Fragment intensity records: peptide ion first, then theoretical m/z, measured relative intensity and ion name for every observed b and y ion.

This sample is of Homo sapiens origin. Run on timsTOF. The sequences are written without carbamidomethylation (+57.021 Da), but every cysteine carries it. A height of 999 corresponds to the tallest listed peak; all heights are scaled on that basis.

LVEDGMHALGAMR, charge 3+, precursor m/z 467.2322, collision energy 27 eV
378.20;864 (y7++)
427.20;745 (b8++)
434.22;611 (y4)
472.23;777 (y9++)
529.75;999 (y10++)
547.30;468 (y5)
594.27;563 (y11++)
618.34;206 (y6)
643.80;619 (y12++)
755.40;380 (y7)
886.44;579 (y8)

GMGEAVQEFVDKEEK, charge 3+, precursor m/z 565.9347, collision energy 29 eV
405.20;379 (y3)
446.17;709 (b5)
512.25;524 (y8++)
533.29;516 (y4)
576.28;870 (y9++)
625.82;564 (y10++)
648.32;548 (y5)
661.34;717 (y11++)
673.30;169 (b7)
747.39;346 (y6)
754.37;685 (y13++)
894.46;556 (y7)
1023.50;411 (y8)
1151.56;201 (y9)
1250.63;266 (y10)
1321.66;999 (y11)

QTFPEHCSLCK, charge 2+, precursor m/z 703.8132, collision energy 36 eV
420.23;891 (y3)
507.26;274 (y4)
667.29;666 (y5)
740.34;362 (b6)
804.35;539 (y6)
933.39;588 (y7)
1030.44;999 (y8)
1177.51;411 (y9)

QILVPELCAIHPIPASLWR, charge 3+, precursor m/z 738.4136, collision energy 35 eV
242.15;445 (b2)
355.23;672 (b3)
454.30;529 (b4)
538.80;907 (y9++)
561.31;504 (y4)
729.40;453 (y6)
767.42;562 (y13++)
831.94;621 (y14++)
842.49;76 (y7)
880.47;999 (y15++)
930.00;160 (y16++)
939.54;218 (y8)
953.51;168 (b8)
986.55;663 (y17++)
1076.60;168 (y9)

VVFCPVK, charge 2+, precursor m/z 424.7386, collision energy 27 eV
343.23;999 (y3)
503.26;883 (y4)
650.33;616 (y5)
702.36;642 (b6)
749.40;285 (y6)

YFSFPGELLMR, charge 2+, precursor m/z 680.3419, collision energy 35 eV
306.16;387 (y2)
311.14;999 (b2)
398.17;493 (b3)
545.24;287 (b4)
661.37;237 (y5)
718.39;450 (y6)
815.44;587 (y7)
962.51;231 (y8)
1049.54;431 (y9)

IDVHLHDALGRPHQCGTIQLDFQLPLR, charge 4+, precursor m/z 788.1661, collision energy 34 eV
385.26;403 (y3)
387.24;323 (y6++)
465.25;199 (b4)
498.34;372 (y4)
501.29;403 (y8++)
565.32;720 (y9++)
578.33;279 (b5)
614.33;999 (b11++)
626.40;416 (y5)
731.39;292 (b13++)
773.47;254 (y6)
830.42;248 (b7)
888.49;341 (y7)
954.47;677 (b17++)
1001.58;304 (y8)
1011.01;279 (b18++)
1075.04;472 (b19++)
1129.64;682 (y9)
1189.10;453 (b21++)

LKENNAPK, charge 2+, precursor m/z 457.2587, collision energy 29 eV
244.17;670 (y2)
429.25;738 (y4)
543.29;454 (y5)
670.35;783 (b6)
672.33;999 (y6)
800.43;511 (y7)

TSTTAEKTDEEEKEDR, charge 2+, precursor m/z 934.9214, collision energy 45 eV
547.28;207 (y4)
591.26;101 (b6)
676.33;338 (y5)
805.37;308 (y6)
934.41;126 (y7)
935.43;999 (b9)
1064.47;55 (b10)
1150.49;227 (y9)
1278.58;131 (y10)

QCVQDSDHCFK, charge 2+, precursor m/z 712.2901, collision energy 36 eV
454.21;534 (y3)
591.27;465 (y4)
631.25;999 (b5)
793.33;454 (y6)
970.37;681 (b8)
1036.42;465 (y8)
1135.48;568 (y9)
1277.47;795 (b10)

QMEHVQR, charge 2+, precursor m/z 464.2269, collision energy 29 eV
260.11;299 (b2)
303.18;277 (y2)
389.15;489 (b3)
402.25;926 (y3)
539.30;999 (y4)
668.35;773 (y5)
753.33;175 (b6)
799.39;766 (y6)

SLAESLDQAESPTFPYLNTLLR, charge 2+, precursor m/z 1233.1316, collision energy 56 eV
401.20;868 (b4)
401.29;412 (y3)
488.24;798 (b5)
502.33;719 (y4)
601.32;535 (b6)
616.38;675 (y5)
716.35;307 (b7)
729.46;79 (y6)
844.40;999 (b8)
892.53;166 (y7)
915.44;403 (b9)
989.58;990 (y8)
1044.48;88 (b10)
1131.52;394 (b11)
1136.65;237 (y9)
1334.75;166 (y11)
1421.78;359 (y12)
1550.82;79 (y13)
1621.86;526 (y14)